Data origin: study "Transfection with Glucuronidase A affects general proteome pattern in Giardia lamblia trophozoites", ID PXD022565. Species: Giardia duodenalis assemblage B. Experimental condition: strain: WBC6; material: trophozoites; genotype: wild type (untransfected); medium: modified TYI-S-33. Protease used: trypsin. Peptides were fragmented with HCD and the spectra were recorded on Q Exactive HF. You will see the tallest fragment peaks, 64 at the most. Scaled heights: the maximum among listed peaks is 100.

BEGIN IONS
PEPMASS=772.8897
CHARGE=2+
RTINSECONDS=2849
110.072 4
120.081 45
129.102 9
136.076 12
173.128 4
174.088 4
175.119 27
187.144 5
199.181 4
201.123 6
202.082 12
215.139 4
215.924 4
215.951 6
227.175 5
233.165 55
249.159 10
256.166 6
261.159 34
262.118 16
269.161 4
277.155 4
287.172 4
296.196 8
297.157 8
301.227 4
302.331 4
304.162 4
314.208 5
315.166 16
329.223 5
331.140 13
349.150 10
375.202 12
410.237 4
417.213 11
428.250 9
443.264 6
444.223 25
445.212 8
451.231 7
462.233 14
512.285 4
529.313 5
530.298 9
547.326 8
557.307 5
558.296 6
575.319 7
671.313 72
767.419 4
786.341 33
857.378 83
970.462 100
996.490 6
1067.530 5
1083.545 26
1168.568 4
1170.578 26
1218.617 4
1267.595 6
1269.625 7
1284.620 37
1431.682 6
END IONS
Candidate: IFNSLLADGYFER [0.99]
Elemental formula: C72H105N17O21
Monoisotopic mass: 1543.7671 Da
Error: -1.5 ppm
Residues whose order the peaks leave open: G9-Y10
Ion assignments:
  120.081 Imm-F
  136.076 Imm-Y
  173.128 internal-SL-28
  174.088 internal-NS-28
  175.119 y1
  199.181 internal-LL-28
  201.123 internal-SL
  202.082 internal-NS
  227.175 internal-LL
  233.165 a2
  261.159 b2
  262.118 internal-FN
  296.196 internal-SLL-18
  297.157 internal-NSL-18
  304.162 y2
  314.208 internal-SLL
  315.166 internal-NSL
  331.140 internal-FNS-18
  349.150 internal-FNS
  375.202 b3
  428.250 internal-NSLL
  444.223 b4-18
  445.212 b4-17
  451.231 y3
  462.233 b4
  547.326 a5
  557.307 b5-18
  558.296 b5-17
  575.319 b5
  671.313 y5
  786.341 y6
  857.378 y7
  970.462 y8
  1083.545 y9
  1170.578 y10
  1267.595 y11-17
  1284.620 y11
  1431.682 y12